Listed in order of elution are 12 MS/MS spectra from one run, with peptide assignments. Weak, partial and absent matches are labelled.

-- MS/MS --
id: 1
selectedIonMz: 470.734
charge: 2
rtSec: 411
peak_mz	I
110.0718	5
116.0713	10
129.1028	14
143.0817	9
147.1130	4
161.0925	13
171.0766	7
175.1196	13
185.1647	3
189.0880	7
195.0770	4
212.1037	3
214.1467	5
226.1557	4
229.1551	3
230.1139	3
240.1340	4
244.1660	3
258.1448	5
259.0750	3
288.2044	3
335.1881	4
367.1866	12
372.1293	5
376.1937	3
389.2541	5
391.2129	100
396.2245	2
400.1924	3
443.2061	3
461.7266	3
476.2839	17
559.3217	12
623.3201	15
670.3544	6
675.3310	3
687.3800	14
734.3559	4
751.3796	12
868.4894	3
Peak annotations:
* 175.1196 = y_1 +R
* 288.2044 = y_2 +I
* 389.2541 = y_3 +T
* 476.2839 = y_4 +S
* 623.3201 = y_5 +M[Oxidation]
* 751.3796 = y_6 +Q
* 376.1937 = y_6^2
* 189.0880 = b_2 +ST
* 559.3217 = y_5-CH4SO
* 687.3800 = y_6-CH4SO
* 734.3559 = y_6-NH3
* 367.1866 = y_6-H2O^2
* 171.0766 = b_2-H2O
* 161.0925 = a_2
Top candidate: STQM[Oxidation]STIR isolated at M+1 [secure]

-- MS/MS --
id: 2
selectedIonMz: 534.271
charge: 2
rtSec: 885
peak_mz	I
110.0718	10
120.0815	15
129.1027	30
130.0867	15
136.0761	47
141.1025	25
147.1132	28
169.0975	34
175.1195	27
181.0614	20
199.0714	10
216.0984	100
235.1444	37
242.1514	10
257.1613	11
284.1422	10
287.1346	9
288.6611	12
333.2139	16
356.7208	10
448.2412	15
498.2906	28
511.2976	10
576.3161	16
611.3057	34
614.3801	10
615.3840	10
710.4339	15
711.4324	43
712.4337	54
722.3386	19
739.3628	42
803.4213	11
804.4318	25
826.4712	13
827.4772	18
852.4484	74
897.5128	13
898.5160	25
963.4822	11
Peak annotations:
* 147.1132 = y_1 +K
* 333.2139 = y_3 +SV
* 448.2412 = y_4 +D
* 611.3057 = y_5 +Y
* 739.3628 = y_6 +Q
* 852.4484 = y_7 +I
* 216.0984 = b_2 +SQ
* 129.1027 = y_1-H2O
* 130.0867 = y_1-NH3
* 722.3386 = y_6-NH3
* 963.4822 = y_8-NH3
* 199.0714 = b_2-NH3
* 242.1514 = internal-QI
* 136.0761 = imm. Y
Top candidate: SQIQYDSVK [secure]

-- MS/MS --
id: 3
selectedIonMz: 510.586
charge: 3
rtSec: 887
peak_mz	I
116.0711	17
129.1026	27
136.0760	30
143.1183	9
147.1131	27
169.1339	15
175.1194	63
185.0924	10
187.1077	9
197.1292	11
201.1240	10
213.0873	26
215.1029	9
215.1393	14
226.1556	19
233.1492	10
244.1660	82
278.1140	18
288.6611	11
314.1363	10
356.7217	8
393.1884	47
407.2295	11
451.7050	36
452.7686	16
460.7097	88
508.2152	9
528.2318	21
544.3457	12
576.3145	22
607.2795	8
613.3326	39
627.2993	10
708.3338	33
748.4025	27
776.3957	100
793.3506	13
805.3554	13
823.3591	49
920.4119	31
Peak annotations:
* 147.1131 = y_1 +K
* 544.3457 = y_5
* 129.1026 = y_1-H2O
* 201.1240 = y_2-NH3
Top candidate: KHC[Carbamidomethyl]TDEDVVNLAK isolated at M+1 [uncertain]

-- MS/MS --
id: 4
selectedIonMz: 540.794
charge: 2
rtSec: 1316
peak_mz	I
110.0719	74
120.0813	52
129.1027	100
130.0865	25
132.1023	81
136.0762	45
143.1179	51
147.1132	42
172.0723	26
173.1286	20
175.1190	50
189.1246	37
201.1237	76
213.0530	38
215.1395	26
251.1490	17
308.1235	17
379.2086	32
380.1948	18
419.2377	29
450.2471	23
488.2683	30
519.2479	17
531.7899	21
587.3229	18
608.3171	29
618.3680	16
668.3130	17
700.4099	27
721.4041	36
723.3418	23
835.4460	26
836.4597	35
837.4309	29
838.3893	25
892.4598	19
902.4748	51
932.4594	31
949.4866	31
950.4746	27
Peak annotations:
* 132.1023 = y_1 +I
* 189.1246 = y_2 +G
* 379.2086 = b_3 +IQH
* 450.2471 = b_4 +A
* 608.3171 = b_6 +TG
* 721.4041 = b_7 +L
* 835.4460 = b_8 +N
* 892.4598 = b_9 +G
* 949.4866 = b_10 +G
* 950.4746 = y_10-NH3
* 932.4594 = b_10-NH3
* 531.7899 = precursor-H2O^2
* 110.0719 = imm. H
Top candidate: IQHATGLNGGI [secure]

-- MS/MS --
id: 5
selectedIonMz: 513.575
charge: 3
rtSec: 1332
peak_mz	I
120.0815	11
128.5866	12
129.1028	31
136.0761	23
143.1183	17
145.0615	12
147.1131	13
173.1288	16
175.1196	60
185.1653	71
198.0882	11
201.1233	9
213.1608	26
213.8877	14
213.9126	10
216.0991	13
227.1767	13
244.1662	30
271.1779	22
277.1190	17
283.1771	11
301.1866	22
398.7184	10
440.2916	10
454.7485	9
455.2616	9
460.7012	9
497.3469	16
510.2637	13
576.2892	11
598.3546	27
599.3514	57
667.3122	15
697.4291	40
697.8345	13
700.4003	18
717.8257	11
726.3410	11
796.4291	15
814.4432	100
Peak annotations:
* 175.1196 = y_1 +R
* 667.3122 = y_5
* 454.7485 = y_7^2 +LK
* 576.2892 = y_9^2 +NE
* 697.8345 = y_11^2 +NE
* 726.3410 = y_12^2 +G
* 145.0615 = b_2 +SG
* 510.2637 = y_8-H2O^2
* 717.8257 = y_12-NH3^2
Top candidate: SGNENELKDM[Dioxidation]ITR [probable]

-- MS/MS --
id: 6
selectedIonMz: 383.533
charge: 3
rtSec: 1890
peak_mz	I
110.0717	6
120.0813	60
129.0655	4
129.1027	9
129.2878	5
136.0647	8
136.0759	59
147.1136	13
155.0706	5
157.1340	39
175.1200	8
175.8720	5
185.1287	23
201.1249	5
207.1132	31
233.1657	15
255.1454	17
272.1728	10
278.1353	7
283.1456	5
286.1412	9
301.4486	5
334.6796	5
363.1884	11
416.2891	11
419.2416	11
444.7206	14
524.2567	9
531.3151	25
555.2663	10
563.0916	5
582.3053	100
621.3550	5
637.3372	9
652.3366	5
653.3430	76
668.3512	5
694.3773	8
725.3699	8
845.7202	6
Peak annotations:
* 175.1200 = y_1 +R
* 555.2663 = y_4 +GEH[Carbamidomethyl]
* 278.1353 = y_4^2
* 668.3512 = y_5 +L
* 334.6796 = y_5^2
* 725.3699 = y_6 +G
* 363.1884 = y_6^2
* 444.7206 = y_7^2 +Y
* 233.1657 = a_2
* 110.0717 = imm. H
* 120.0813 = imm. F
* 136.0759 = imm. Y
Top candidate: FIYGLGEH[Carbamidomethyl]R [uncertain]; else FIYGLGE[Carbamidomethyl]HR [outside chance]

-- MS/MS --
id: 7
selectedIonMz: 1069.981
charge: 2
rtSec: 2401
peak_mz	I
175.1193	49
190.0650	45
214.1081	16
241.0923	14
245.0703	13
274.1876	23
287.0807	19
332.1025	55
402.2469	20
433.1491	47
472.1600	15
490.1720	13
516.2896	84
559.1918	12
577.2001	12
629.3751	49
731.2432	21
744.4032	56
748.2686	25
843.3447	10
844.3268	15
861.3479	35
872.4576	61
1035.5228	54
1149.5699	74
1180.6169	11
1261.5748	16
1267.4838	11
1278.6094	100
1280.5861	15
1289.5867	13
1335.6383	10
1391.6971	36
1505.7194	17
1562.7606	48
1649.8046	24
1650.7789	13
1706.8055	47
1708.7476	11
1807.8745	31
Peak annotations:
* 175.1193 = y_1 +R
* 274.1876 = y_2 +V
* 402.2469 = y_3 +Q
* 516.2896 = y_4 +N
* 629.3751 = y_5 +I
* 744.4032 = y_6 +D
* 872.4576 = y_7 +Q
* 1035.5228 = y_8 +Y
* 1149.5699 = y_9 +N
* 1278.6094 = y_10 +E
* 1391.6971 = y_11 +I
* 1505.7194 = y_12 +N
* 1562.7606 = y_13 +G
* 1649.8046 = y_14 +S
* 1706.8055 = y_15 +G
* 1807.8745 = y_16 +T
* 332.1025 = b_2 +[Carbamidomethyl]-C[Carbamidomethyl]N
* 433.1491 = b_3 +T
* 490.1720 = b_4 +G
* 577.2001 = b_5 +S
* 748.2686 = b_7 +GN
* 861.3479 = b_8 +I
* 1267.4838 = b_11 +ENY
* 1261.5748 = y_10-NH3
* 472.1600 = b_4-H2O
* 559.1918 = b_5-H2O
* 731.2432 = b_7-NH3
* 843.3447 = b_8-H2O
* 844.3268 = b_8-NH3
* 190.0650 = a_1
Top candidate: [Carbamidomethyl]-C[Carbamidomethyl]NTGSGNIENYQDINQVR [uncertain]

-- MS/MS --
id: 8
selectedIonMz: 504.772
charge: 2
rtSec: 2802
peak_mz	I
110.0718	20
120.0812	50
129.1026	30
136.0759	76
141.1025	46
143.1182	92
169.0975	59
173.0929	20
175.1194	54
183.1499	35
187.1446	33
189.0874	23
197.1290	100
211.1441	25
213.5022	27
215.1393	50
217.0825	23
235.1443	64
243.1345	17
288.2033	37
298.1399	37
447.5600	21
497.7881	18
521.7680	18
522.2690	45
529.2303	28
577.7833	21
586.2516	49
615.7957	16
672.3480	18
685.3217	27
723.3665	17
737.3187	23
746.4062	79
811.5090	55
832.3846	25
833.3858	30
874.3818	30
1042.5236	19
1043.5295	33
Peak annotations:
* 175.1194 = y_1 +R
* 288.2033 = y_2 +L
* 746.4062 = y_6
* 235.1443 = a_2
* 136.0759 = imm. Y
Top candidate: YVTIEDLR [uncertain]

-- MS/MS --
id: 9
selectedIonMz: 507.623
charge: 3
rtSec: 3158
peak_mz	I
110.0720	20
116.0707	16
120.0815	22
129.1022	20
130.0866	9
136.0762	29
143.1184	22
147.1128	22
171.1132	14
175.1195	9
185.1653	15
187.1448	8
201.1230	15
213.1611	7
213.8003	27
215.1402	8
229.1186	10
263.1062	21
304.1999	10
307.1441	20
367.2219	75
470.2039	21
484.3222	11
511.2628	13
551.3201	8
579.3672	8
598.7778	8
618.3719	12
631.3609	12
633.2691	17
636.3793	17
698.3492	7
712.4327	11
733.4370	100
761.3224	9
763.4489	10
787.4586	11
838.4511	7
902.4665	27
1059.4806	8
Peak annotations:
* 215.1402 = y_2 +PV
* 484.3222 = y_4 +LR
* 712.4327 = y_6 +DL
* 511.2628 = b_5
Top candidate: RPGAEINADLLRPV [favoured]

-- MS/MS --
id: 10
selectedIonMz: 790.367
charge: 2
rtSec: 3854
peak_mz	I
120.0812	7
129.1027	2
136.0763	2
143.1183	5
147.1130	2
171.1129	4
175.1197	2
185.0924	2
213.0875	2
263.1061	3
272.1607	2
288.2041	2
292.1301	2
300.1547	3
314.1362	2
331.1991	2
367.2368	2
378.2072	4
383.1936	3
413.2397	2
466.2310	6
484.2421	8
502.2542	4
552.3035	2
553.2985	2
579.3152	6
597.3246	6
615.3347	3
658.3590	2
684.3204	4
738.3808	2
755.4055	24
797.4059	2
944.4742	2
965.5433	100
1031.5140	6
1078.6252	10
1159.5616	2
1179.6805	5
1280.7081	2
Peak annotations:
* 147.1130 = y_1 +K
* 684.3204 = y_6
* 797.4059 = y_7 +L
* 944.4742 = y_8 +F
* 1031.5140 = y_9 +S
* 1159.5616 = y_10 +Q
* 292.1301 = b_3 +SGF
* 129.1027 = y_1-H2O
* 120.0812 = imm. F
* 136.0763 = imm. Y
Top candidate: SGFEQSFLSGEYTK [probable]

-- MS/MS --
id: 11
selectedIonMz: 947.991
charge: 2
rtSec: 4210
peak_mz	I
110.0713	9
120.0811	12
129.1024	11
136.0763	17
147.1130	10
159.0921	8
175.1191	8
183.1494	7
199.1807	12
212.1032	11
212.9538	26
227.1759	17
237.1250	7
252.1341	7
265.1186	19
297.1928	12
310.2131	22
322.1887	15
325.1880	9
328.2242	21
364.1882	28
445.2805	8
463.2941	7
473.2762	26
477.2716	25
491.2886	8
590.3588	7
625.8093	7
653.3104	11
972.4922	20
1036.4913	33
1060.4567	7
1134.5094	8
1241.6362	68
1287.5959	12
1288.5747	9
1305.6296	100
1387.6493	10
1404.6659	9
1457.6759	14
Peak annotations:
* 175.1191 = y_1 +R
* 322.1887 = y_2 +F
* 1036.4913 = y_9
* 1305.6296 = y_12 +PTA
* 227.1759 = b_2 +LI
* 328.2242 = b_3 +T
* 491.2886 = b_4 +Y
* 590.3588 = b_5 +V
* 310.2131 = b_3-H2O
* 473.2762 = b_4-H2O
* 199.1807 = a_2
* 463.2941 = a_4
* 237.1250 = internal-TY-CO
* 265.1186 = internal-TY
* 364.1882 = internal-TYV
* 477.2716 = internal-ITYV
* 120.0811 = imm. F
* 136.0763 = imm. Y
Top candidate: LITYVPTAP[Oxidation]GGLQMDFR [uncertain]; else LITYVPTAPGGLQM[Oxidation]DFR [uncertain]

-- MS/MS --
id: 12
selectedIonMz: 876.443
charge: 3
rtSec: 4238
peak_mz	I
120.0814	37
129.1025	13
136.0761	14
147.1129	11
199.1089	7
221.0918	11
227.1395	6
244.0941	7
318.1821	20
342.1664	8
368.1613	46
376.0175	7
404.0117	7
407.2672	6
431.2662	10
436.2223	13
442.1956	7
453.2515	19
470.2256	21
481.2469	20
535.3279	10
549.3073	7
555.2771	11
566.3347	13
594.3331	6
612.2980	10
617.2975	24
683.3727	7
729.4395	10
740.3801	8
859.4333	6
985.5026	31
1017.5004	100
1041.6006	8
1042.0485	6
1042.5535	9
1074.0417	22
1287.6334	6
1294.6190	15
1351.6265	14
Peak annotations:
* 147.1129 = y_1 +K
* 1351.6265 = y_11
* 1017.5004 = y_17^2
* 1074.0417 = y_18^2 +L
* 221.0918 = b_2 +YG
* 368.1613 = b_3 +F
* 481.2469 = b_4 +L
* 594.3331 = b_5 +L
* 129.1025 = y_1-H2O
* 1287.6334 = y_11-CH4SO
* 985.5026 = y_17-CH4SO^2
* 1042.0485 = y_18-CH4SO^2
* 453.2515 = a_4
* 566.3347 = a_5
* 199.1089 = internal-PT
* 318.1821 = internal-GFL
* 431.2662 = internal-GFLL
* 442.1956 = internal-PESQ
* 555.2771 = internal-PESQI
* 683.3727 = internal-PESQIK
* 120.0814 = imm. F
* 136.0761 = imm. Y
* 1042.5535 = y_18-CH4SO^2 M+1
Top candidate: YGFLLPESQIKPTC[Carbamidomethyl]E[Carbamidomethyl]ETM[Oxidation]LAVK [outside chance]; else YGFLLPESQIKPTC[Carbamidomethyl]EE[Carbamidomethyl]TM[Oxidation]LAVK [outside chance]; else YGFLLPE[Carbamidomethyl]SQIKPTC[Carbamidomethyl]EETM[Oxidation]LAVK [outside chance]

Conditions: organism=Danio rerio. The sample: material: gastrointestinal tract. Enzymatic digestion was performed using trypsin. Fragmentation was carried out by HCD, with Q Exactive HF as the instrument.